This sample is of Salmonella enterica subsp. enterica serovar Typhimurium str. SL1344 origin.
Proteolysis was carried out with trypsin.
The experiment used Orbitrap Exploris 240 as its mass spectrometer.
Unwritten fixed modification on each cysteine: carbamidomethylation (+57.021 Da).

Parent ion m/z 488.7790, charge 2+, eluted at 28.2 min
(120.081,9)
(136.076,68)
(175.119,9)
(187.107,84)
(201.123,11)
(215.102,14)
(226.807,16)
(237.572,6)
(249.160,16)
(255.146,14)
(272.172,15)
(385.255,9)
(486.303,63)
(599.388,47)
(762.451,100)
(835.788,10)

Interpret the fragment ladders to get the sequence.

For the precursor at m/z 488.7790 in charge state 2+, the neutral mass is 975.543 Da.

y series, read from the C-terminus, starting from water plus a proton (19.018):
y1 175.119: +156.101 = R
y2 272.172: +97.053 = P
y3 385.255: +113.083 = L/I
y4 486.303: +101.048 = T
y5 599.388: +113.085 = L/I
y6 762.451: +163.063 = Y
Last y ion to MH+: 214.10 = a gap that fits D + V (order open)

Result: <gap 214.10>YLTLPR, incomplete where a mass is shown. L = Leu or Ile.

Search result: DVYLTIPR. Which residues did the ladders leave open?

214.10 = DV (calculated 214.095)
Calculated mass 975.539 Da; observed 975.543 Da.

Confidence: 99%
Ions assigned:
136.076,imm Y
175.119,y1
187.107,a2
215.102,b2
255.146,y2-17
272.172,y2
385.255,y3
486.303,y4
599.388,y5
762.451,y6